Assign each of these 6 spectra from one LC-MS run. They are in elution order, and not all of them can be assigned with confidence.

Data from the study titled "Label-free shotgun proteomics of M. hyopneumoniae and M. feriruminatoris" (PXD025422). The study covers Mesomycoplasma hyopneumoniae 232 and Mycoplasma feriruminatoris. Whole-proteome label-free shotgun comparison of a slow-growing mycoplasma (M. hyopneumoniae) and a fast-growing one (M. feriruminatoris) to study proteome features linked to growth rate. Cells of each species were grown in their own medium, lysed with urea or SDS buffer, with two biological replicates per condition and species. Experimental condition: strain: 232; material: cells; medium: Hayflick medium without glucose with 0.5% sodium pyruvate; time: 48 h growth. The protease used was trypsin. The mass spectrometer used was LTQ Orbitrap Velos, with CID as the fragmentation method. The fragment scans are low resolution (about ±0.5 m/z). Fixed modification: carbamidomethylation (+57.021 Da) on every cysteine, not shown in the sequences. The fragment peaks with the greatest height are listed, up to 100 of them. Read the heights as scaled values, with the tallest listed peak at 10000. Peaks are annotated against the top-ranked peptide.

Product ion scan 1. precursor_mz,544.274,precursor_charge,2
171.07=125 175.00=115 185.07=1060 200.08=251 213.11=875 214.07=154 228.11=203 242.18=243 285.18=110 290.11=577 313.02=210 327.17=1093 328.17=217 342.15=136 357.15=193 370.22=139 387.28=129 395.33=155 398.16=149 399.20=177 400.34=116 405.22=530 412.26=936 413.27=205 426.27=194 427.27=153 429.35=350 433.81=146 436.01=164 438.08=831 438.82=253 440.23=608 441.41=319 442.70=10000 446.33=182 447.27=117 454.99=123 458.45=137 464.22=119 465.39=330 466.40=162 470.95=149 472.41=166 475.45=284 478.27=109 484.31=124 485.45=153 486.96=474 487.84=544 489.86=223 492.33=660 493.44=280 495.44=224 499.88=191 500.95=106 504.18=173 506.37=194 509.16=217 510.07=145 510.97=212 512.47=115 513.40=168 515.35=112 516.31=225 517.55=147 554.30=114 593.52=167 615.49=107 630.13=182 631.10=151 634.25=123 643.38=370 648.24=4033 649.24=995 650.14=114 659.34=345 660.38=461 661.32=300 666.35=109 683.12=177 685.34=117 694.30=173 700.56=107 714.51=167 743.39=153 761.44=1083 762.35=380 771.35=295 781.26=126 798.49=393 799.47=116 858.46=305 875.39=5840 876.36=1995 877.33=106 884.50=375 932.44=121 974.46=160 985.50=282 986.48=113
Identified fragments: 290.11 y2, 405.22 y3, 648.24 y5, 761.44 y6, 875.39 y7, 438.08 y7++, 487.84 y8++, 213.11 b2, 327.17 b3, 440.23 b4, 798.49 b7, 185.07 a2, 412.26 a4, 649.24 y5 isotope, 762.35 y6 isotope, 799.47 b7 isotope, 876.36 y7 isotope
Peptide call: LVNINEN(+0.98)DR (prob. 0.99)
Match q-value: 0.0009

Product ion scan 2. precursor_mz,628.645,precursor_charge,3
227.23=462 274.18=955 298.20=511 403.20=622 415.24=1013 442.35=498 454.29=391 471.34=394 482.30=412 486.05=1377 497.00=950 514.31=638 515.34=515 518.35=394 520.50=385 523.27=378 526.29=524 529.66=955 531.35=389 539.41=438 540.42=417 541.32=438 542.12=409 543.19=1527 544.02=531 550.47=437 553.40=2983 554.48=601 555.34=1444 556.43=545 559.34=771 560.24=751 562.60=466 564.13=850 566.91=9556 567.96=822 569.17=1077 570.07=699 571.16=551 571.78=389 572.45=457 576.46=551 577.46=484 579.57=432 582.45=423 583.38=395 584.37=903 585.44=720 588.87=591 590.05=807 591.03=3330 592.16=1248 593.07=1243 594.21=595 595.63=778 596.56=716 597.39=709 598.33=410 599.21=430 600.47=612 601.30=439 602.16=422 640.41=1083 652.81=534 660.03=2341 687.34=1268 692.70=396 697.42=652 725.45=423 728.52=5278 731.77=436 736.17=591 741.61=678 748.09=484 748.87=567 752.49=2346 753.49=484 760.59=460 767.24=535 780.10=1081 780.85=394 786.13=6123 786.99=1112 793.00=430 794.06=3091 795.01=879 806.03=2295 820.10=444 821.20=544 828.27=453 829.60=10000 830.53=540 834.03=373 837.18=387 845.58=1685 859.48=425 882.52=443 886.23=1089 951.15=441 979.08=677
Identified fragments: 274.18 y2, 403.20 y3, 518.35 y4, 566.91 y9++, 660.03 y11++, 728.52 y12++, 486.05 y12+++, 794.06 y13++, 529.66 y13+++, 829.60 y14++, 553.40 y14+++, 886.23 y15++, 591.03 y15+++, 227.23 b2, 298.20 b3, 752.49 b7, 806.03 b14++, 753.49 b7 isotope
Peptide call: ILAMHAN(+0.98)SREEIDEVR (prob. 0.98)
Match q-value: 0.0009

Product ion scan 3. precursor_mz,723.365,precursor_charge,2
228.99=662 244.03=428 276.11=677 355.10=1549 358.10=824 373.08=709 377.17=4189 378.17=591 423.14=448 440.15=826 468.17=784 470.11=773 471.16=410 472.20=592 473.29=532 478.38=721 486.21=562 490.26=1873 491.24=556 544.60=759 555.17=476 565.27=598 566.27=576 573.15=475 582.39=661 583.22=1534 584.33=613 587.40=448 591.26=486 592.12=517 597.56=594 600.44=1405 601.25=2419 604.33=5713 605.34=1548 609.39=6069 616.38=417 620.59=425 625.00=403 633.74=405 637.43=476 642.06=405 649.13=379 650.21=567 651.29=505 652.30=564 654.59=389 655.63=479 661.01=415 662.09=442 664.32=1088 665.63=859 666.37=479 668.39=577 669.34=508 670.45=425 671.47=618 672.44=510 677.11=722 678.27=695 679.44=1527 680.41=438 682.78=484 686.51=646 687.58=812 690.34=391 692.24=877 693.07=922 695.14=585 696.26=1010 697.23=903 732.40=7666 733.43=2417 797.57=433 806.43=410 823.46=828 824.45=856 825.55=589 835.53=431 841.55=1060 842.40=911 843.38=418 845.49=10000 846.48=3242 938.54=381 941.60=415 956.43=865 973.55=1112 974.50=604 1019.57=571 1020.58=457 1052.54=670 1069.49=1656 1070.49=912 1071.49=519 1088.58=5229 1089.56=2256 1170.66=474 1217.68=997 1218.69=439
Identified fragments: 276.11 y2, 377.17 y3, 490.26 y4, 604.33 y5, 732.40 y6, 845.49 y7, 973.55 y8, 1088.58 y9, 1217.68 y10, 609.39 y10++, 358.10 b3, 601.25 b5, 842.40 b7, 956.43 b8, 1069.49 b9, 1170.66 b10, 587.40 y5-NH3, 600.44 y10-H2O++, 583.22 b5-H2O, 696.26 b6-H2O, 824.45 b7-H2O, 1052.54 b9-NH3, 378.17 y3 isotope, 491.24 y4 isotope, 605.34 y5 isotope, 733.43 y6 isotope, 825.55 b7-H2O isotope, 843.38 b7 isotope, 846.48 y7 isotope, 974.50 y8 isotope, 1070.49 b9 isotope, 1089.56 y9 isotope, 1218.69 y10 isotope
Peptide call: DLEN(+0.98)QIQNLTTR (prob. 0.60); DLENQ(+0.98)IQNLTTR (prob. 0.35)

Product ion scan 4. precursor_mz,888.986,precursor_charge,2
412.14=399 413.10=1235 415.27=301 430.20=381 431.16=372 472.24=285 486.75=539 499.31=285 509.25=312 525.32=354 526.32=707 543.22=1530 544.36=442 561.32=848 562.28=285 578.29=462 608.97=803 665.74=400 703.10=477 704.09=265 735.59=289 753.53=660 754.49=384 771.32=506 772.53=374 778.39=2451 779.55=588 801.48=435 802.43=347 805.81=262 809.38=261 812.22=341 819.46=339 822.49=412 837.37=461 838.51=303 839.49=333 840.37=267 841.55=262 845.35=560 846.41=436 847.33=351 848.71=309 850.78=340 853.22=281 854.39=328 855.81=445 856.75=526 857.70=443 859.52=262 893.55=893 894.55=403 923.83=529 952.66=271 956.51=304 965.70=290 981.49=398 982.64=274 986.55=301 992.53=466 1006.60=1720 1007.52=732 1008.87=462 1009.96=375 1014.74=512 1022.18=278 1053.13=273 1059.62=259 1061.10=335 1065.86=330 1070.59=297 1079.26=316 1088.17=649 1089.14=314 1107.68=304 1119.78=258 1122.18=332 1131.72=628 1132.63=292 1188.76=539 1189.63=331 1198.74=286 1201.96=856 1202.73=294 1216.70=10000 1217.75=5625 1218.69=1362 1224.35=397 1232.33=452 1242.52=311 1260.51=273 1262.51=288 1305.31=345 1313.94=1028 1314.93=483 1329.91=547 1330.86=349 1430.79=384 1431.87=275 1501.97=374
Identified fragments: 578.29 y4, 778.39 y6, 893.55 y7, 1006.60 y8, 1216.70 y10, 608.97 y10++, 1430.79 y12, 1501.97 y13, 561.32 b5, 1198.74 y10-H2O, 430.20 b4-H2O, 543.22 b5-H2O, 753.53 b7-H2O, 981.49 b9-H2O, 562.28 b5 isotope, 779.55 y6 isotope, 894.55 y7 isotope, 1007.52 y8 isotope, 1217.75 y10 isotope, 1431.87 y12 isotope
Peptide call: QFATLPIIN(+0.98)SIQQFR (prob. 0.99)
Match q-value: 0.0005

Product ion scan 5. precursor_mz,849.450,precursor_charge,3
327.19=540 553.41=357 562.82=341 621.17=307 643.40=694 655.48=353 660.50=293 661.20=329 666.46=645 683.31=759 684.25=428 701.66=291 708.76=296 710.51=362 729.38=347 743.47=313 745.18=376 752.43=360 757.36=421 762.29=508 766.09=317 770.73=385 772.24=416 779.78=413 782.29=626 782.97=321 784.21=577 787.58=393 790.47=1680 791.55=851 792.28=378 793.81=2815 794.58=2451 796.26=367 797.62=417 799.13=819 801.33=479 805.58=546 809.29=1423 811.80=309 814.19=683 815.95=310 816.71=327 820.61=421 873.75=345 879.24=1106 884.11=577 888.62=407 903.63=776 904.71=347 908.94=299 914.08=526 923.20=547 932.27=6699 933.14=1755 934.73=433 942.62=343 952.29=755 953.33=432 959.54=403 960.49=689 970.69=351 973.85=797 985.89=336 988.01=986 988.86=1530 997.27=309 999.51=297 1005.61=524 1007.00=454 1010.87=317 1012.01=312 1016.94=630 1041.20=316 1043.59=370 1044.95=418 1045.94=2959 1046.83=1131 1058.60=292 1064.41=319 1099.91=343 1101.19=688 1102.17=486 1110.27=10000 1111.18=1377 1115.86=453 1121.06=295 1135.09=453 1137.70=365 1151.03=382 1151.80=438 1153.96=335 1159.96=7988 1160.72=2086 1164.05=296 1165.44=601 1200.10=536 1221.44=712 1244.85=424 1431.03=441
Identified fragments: 643.40 y5, 790.47 y6, 903.63 y7, 793.81 y13++, 932.27 y15++, 988.86 y16++, 1045.94 y17++, 1110.27 y18++, 1159.96 y19++, 327.19 b3, 683.31 b6, 959.54 b8, 988.01 b17++, 684.25 b6 isotope, 791.55 y6 isotope, 904.71 y7 isotope
Peptide call: NLVENIYIRPTSELLFADYFK selected as M+1 (prob. 0.85); NLVEN(+0.98)IYIRPTSELLFADYFK (prob. 0.10)
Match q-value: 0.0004

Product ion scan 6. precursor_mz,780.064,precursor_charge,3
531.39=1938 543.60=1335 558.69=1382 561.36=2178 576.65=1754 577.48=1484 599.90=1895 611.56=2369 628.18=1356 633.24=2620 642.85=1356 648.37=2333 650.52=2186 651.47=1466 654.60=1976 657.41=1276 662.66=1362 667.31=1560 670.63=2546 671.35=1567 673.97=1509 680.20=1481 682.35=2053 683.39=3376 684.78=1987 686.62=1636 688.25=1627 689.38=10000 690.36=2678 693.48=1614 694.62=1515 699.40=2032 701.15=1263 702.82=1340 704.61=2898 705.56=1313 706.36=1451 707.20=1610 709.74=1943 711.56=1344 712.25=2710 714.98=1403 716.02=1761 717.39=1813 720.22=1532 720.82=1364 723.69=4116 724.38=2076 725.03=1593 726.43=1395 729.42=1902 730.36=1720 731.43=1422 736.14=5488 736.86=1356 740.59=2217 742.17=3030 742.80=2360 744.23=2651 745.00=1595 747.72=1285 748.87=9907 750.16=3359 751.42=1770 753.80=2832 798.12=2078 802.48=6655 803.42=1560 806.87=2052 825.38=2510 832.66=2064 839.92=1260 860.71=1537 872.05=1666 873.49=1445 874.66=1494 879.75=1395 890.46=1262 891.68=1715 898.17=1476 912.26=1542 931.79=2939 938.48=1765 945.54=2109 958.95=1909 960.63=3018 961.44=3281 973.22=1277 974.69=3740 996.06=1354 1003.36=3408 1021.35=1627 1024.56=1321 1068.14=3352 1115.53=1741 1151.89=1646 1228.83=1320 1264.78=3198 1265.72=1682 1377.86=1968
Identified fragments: 561.36 y5, 802.48 y7, 873.49 y8, 960.63 y9, 751.42 y14++, 874.66 y16++, 996.06 y18++, 1264.78 b12, 1003.36 b19++, 671.35 b7-H2O or y6-H2O, 689.38 y6 or b7, 803.42 y7 isotope, 1265.72 b12 isotope
Peptide call: GSTTQDVFN(+0.98)TVLISALQVEEGK selected as M+1 (prob. 0.50); GSTTQ(+0.98)DVFNTVLISALQVEEGK selected as M+1 (prob. 0.15); GSTTQ(+0.98)DVFN(+0.98)TVLISALQVEEGK (prob. 0.15); GSTTQDVFN(+0.98)TVLISALQ(+0.98)VEEGK (prob. 0.05)